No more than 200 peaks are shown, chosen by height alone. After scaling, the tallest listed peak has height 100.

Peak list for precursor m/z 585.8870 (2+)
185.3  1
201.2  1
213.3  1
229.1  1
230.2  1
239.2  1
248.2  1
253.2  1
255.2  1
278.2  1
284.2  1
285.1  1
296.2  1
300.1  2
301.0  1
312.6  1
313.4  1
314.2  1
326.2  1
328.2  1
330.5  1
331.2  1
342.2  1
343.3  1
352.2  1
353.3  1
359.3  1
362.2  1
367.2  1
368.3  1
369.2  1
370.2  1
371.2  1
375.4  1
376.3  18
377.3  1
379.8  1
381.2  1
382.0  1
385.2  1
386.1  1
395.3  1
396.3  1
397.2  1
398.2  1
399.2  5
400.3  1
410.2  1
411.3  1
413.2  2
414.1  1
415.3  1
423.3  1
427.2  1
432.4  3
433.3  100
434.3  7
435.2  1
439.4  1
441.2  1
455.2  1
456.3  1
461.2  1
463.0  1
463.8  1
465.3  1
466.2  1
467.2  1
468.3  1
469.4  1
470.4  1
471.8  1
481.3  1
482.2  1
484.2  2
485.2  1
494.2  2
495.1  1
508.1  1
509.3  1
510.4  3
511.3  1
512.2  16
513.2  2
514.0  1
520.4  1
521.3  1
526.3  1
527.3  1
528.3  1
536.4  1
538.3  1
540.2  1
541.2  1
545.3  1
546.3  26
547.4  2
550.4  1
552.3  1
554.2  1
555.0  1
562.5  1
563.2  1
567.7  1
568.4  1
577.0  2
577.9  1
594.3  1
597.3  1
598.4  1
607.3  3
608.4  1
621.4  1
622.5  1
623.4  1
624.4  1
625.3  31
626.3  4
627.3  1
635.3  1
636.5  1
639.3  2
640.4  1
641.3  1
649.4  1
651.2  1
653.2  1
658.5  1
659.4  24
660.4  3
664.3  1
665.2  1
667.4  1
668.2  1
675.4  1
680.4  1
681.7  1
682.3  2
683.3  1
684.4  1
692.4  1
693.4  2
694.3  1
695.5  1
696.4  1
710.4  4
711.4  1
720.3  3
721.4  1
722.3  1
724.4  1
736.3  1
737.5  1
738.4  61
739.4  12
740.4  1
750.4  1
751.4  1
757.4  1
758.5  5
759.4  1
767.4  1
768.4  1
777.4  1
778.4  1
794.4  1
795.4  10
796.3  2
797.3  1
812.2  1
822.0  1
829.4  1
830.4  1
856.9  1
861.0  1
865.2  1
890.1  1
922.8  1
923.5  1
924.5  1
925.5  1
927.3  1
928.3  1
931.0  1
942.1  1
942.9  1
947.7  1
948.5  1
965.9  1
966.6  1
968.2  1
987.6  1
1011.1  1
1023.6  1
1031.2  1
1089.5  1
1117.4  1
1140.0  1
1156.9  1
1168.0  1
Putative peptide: IDLAVLLGK[TMT6plex] [0.99]
Chemical formula: C52[13C]4H100N11[15N]O14
Precursor error: +0.7 ppm
Intensity explained: 84%
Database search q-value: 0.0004
Source protein: Ubiquitin-associated protein 2-like (UBAP2L, Q14157)
Measured neutral mass: 1169.759 Da
Peaks accounted for: 376.3: y1, 377.3: y1 isotope, 413.2: b4, 414.1: b4 isotope, 433.3: y2, 434.3: y2 isotope, 512.2: b5, 513.2: b5 isotope, 546.3: y3, 547.4: y3 isotope, 577.0: p-H2O++, 607.3: b6-H2O, 608.4: b6-H2O isotope, 625.3: b6, 626.3: b6 isotope, 659.4: y4, 660.4: y4 isotope, 710.4: a7, 720.3: b7-H2O, 721.4: b7-H2O isotope, 738.4: b7, 739.4: b7 isotope, 758.5: y5, 759.4: y5 isotope, 795.4: b8, 796.3: b8 isotope

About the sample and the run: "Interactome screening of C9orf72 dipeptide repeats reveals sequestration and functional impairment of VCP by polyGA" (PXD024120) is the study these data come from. In terms of species, the sample is from Homo sapiens. Recorded for this sample: strain: HEK293T; material: cells; extract: streptavidin pull-down of biotinylated proteins; mixed conditions: BioID2 alone, BioID2-polyGP, -polyGA, -polyPA, -polyGR, -polyPR, pools. The digest was prepared with trypsin. Instrument: Orbitrap Fusion Lumos; fragmentation: CID. Fragment tolerance: 0.5 m/z.